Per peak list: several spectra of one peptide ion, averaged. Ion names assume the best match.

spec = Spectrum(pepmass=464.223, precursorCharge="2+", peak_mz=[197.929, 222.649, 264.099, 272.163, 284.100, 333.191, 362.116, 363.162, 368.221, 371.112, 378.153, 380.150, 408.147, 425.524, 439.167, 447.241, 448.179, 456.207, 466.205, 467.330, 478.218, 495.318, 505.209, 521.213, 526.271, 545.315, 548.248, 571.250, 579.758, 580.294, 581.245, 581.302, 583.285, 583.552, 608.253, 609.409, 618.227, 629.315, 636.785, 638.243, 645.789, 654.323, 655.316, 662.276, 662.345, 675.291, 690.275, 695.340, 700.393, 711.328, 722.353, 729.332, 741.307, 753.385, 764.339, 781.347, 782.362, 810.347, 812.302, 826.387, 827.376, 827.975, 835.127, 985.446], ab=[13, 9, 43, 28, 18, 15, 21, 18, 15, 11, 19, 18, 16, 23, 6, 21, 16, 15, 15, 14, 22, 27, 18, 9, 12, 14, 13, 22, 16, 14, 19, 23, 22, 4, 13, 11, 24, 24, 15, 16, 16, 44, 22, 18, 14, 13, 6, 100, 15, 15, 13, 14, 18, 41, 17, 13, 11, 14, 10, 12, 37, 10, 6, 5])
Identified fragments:
- y2, 333.191
- y4, 581.302
- y5, 695.340
- y6, 826.387
- b4, 448.179
- b6, 781.347
- b6 iso1, 782.362
Sequence: TMNTFWK (confidence 99%)
PTMs: none | Formula: C43H62N10O11S | Theoretical neutral mass: 926.4320 Da | Backbone bonds with an ion: 6 of 6 | Residues whose order the peaks leave open: none

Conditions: Biological source: Zea mays. The spectra were recorded with CID fragmentation.